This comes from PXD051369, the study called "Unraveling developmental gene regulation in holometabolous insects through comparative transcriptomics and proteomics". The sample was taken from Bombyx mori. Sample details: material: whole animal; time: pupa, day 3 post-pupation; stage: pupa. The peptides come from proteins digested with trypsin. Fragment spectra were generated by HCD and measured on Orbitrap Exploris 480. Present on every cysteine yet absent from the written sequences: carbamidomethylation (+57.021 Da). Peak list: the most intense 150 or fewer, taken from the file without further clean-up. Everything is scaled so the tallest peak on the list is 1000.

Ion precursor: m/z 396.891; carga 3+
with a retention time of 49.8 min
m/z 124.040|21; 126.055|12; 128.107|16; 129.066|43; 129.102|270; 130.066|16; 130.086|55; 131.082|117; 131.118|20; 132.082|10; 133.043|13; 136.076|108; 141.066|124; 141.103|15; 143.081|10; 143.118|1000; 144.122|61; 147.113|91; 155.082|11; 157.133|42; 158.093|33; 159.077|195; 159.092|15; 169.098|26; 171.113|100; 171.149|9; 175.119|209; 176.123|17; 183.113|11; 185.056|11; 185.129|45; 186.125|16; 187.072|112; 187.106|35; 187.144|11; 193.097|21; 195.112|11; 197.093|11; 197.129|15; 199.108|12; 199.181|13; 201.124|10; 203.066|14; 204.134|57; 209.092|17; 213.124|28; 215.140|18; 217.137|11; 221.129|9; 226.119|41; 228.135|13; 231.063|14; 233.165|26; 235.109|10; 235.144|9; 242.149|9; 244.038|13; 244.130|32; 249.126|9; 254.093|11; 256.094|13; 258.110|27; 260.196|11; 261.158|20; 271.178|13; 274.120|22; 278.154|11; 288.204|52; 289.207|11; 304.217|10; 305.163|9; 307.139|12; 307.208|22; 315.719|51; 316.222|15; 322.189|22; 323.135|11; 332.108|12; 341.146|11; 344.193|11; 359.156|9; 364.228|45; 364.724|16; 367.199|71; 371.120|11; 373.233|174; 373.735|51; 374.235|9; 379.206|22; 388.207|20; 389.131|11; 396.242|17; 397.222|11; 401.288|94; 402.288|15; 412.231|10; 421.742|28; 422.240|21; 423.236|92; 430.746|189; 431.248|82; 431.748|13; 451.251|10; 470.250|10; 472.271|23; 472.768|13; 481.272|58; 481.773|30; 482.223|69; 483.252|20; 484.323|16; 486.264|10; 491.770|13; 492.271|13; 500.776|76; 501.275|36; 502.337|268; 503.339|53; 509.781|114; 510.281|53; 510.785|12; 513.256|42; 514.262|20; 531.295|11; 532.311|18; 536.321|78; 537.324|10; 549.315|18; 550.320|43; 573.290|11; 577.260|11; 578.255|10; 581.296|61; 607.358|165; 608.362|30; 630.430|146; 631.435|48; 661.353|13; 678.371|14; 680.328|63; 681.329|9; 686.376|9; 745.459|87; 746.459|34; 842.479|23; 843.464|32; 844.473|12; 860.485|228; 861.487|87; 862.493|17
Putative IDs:
1. GIGTN[Deamidated]DKTLIR | 99%
PTMs: deamidation on N5
Theoretical neutral mass: 1187.6510 Da
Matched intensity: 62%
Cleavages seen: 9 of 10
Neutral mass: 1187.651 Da
Annotated peaks: 131.08 int(GT-CO), 141.07 int(GT-H2O), 143.12 a2, 144.12 a2 isotope, 158.09 y1-NH3, 159.08 int(GT), 171.11 b2, 175.12 y1, 176.12 y1 isotope, 187.14 int(TL-CO), 197.13 int(TL-H2O), 203.07 int(N[Deamidated]D-CO), 215.14 int(TL), 228.14 b3, 231.06 int(N[Deamidated]D), 244.13 int(DK), 271.18 y2-NH3, 288.20 y2, 289.21 y2 isotope, 307.21 y5-NH3++, 315.72 y5++, 316.22 y5++ isotope, 332.11 int(TN[Deamidated]D), 359.16 int(N[Deamidated]DK), 364.23 y6-H2O++, 373.23 y6++, 373.74 y6++ isotope, 374.24 y6++ 2nd isotope, 389.13 int(GTN[Deamidated]D), 401.29 y3, 402.29 y3 isotope, 421.74 y7-H2O++, 422.24 y7-H2O++ isotope, 430.75 y7++, 431.25 y7++ isotope, 431.75 y7++ 2nd isotope, 481.27 y8++, 481.77 y8++ isotope, 484.32 y4-H2O, 500.78 y9-H2O++, 501.28 y9-H2O++ isotope, 502.34 y4, 503.34 y4 isotope, 509.78 y9++, 510.28 y9++ isotope, 510.79 y9++ 2nd isotope, 630.43 y5, 631.44 y5 isotope, 745.46 y6, 746.46 y6 isotope, 842.48 y7-H2O, 843.46 y7-NH3, 844.47 y7-NH3 isotope, 860.49 y7, 861.49 y7 isotope, 862.49 y7 2nd isotope